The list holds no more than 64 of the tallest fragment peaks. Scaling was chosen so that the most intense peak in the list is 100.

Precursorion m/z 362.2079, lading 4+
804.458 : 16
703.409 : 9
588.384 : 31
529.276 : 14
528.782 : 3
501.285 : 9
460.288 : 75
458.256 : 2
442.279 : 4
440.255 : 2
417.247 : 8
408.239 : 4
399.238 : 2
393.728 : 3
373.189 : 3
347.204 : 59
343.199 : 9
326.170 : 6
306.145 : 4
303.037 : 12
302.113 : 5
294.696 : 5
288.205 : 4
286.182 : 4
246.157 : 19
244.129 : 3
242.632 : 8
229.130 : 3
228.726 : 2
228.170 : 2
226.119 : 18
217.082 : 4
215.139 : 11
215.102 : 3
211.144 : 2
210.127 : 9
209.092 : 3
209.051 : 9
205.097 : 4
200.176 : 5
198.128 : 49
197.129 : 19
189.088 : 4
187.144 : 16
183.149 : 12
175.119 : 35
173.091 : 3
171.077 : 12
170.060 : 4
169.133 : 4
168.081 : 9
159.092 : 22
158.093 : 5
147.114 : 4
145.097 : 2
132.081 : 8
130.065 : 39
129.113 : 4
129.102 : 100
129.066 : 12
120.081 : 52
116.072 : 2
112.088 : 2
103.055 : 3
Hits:
  KVDWLTDKLTAR	firm, 99%
Modified residues: none
Monoisotopic mass: 1444.8038 Da
Precursor error: -0.9 ppm
Intensity explained: 42%
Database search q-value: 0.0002
Protein's organism: Verticillium dahliae
Precursor neutral mass: 1444.802 Da
Order taken from the database: K1-V2
Fragment annotation: 112.09 = imm R-17 | 129.11 = imm R | 158.09 = y1-17 | 159.09 = imm W | 175.12 = y1 | 200.18 = a2 | 211.14 = b2-17 | 228.17 = b2 | 229.13 = y2-17 | 246.16 = y2 | 286.18 = y5-17^2 | 294.70 = y5^2 | 326.17 = b3-17 | 343.20 = b3 | 347.20 = y3 | 393.73 = y7-18^2 | 442.28 = y4-18 | 460.29 = y4 | 501.29 = a4 | 529.28 = b4 | 588.38 = y5 | 703.41 = y6 | 804.46 = y7

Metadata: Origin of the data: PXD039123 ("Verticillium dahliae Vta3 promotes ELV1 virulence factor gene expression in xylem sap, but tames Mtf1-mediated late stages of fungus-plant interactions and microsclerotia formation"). The sample derives from Verticillium dahliae JR2. Sample details: strain: JR2; material: mycelium; medium: potato dextrose medium; time: 5 days growth; extract: GFP-Trap pull-down eluate. Proteolysis: trypsin. Mass spectrometer used: Q Exactive HF. The software merged each recognised isotope cluster into one peak at charge 1.